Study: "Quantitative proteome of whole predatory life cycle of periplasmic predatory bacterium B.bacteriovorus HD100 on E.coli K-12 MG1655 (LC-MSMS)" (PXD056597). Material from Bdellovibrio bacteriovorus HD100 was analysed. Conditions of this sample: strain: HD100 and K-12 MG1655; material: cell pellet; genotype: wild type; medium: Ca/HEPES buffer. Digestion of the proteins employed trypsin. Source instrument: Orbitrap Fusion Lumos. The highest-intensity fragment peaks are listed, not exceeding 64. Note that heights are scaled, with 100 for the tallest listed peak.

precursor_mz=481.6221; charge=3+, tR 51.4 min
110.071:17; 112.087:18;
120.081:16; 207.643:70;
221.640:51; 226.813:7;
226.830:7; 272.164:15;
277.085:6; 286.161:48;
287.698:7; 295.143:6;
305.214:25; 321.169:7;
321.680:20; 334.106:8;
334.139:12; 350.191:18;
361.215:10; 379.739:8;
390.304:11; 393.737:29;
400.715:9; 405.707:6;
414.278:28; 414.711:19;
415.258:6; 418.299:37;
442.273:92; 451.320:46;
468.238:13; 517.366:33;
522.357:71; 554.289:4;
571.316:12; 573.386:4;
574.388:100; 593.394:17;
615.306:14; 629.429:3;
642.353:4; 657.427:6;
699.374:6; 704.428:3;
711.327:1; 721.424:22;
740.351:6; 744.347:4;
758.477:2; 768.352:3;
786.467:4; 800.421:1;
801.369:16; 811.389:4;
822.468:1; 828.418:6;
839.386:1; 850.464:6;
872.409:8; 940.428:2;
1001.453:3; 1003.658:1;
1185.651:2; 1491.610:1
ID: (tmtpro)-LVGM(ox)EAAK(tmtpro), probability 99%
PTMs: a TMTpro tag on the N-terminus, oxidation on M4 and a TMTpro tag on K8
Theoretical neutral mass: 1441.8460 Da
Explained intensity: 37%
Bond coverage: 7 of 7
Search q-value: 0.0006
Organism: Bdellovibrio bacteriovorus
Precursor neutral mass: 1441.844 Da
Matched peaks: 451.320 = y1, 522.357 = y2, 593.394 = y3, 418.299 = b1, 517.366 = b2, 574.388 = b3, 721.424 = b4, 850.464 = b5, 704.428 = y4-18, 657.427 = b4-64, 786.467 = b5-64, 390.304 = a1, 822.468 = a5, 334.106 = GM(ox)E internal, 305.214 = tag ion